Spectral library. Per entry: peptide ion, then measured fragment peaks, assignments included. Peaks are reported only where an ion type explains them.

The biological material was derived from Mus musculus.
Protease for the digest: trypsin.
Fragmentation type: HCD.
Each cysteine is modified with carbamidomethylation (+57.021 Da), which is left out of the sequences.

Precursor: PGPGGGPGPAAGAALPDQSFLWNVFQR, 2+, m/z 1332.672
269.125:7 GPGG internal
303.178:6 y2
323.171:6 PGPA internal
366.177:8 b5
394.210:5 PGPAA internal
405.188:13 b6-H2O
423.198:15 b6
450.247:15 y3
549.319:8 y4
559.264:18 b8-H2O
577.273:7 b8
663.358:19 y5
717.369:8 a10
727.352:7 b10-H2O
745.365:14 b10
788.406:8 a11
798.390:7 b11-H2O
816.401:18 b11
849.438:20 y6
926.445:5 b13-H2O
944.459:11 b13
962.523:11 y7
997.484:5 b14-H2O
1015.496:17 b14
1100.586:10 a15
1109.594:7 y8
1110.579:10 b15-H2O
1121.579:8 y21²⁺
1128.581:28 b15
1196.622:11 y9
1255.641:14 y25²⁺
1307.658:7 y10-NH3
1323.675:8 precursor-H2O²⁺
1324.678:48 y10
1340.664:12 b17
1439.711:5 y11
1519.739:5 y12-NH3
1536.762:100 y12
1649.850:24 y13
1720.881:23 y14
1791.919:11 y15
1848.942:36 y16
1919.987:19 y17
2088.080:16 y19
2242.144:11 y21
ID confidence: high, 99%

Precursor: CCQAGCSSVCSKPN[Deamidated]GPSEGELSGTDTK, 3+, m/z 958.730
216.134:13 SK internal
230.059:8 CS-H2O internal
230.150:4 y2-H2O
248.070:12 CS internal
248.160:45 y2
289.097:12 CQ internal
293.074:9 a2
321.069:61 b2
347.137:6 SVC internal
360.134:7 CQA internal
363.188:8 y3
376.165:23 CSK internal
417.156:5 CQAG internal
432.101:8 b3-NH3
434.172:6 CSSV internal
449.128:53 b3
520.164:23 b4
521.258:15 y5
560.161:5 b5-NH3
577.186:9 b5
608.290:23 y6
721.374:15 y7
745.337:30 y15²⁺
809.388:7 y16²⁺
907.435:19 y9
924.406:4 y18-NH3²⁺
932.913:12 y18²⁺
1025.962:4 y20²⁺
1026.461:7 y20²⁺ isotope
1036.487:6 y10
1069.485:11 y21²⁺
1123.513:4 y11
1178.008:21 y23²⁺
1213.528:15 y24²⁺
1220.567:14 y12
1259.579:11 y13-H2O
1269.050:8 y25-NH3²⁺
1277.585:100 y13
1392.620:15 y14
1471.653:20 y15-H2O
1489.666:66 y15
1704.783:6 y17
ID confidence: high, 99%

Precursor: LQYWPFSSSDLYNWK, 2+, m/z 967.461
136.076:18 Imm-Y
147.113:9 y1
159.092:13 Imm-W
217.134:9 PF-CO internal
225.123:15 b2-NH3
242.150:100 b2
245.129:7 PF internal
278.113:9 YN internal
322.155:15 YW-CO internal
333.193:8 y2
350.150:10 YW internal
405.214:36 b3
447.240:8 y3
610.297:10 y4
621.250:10 PFSSSD internal
723.387:11 y5
925.438:5 y7
1012.467:6 y8
1099.507:12 y9
1246.577:6 y10
1326.606:6 y11-NH3
1343.630:38 y11
ID confidence: high, 99%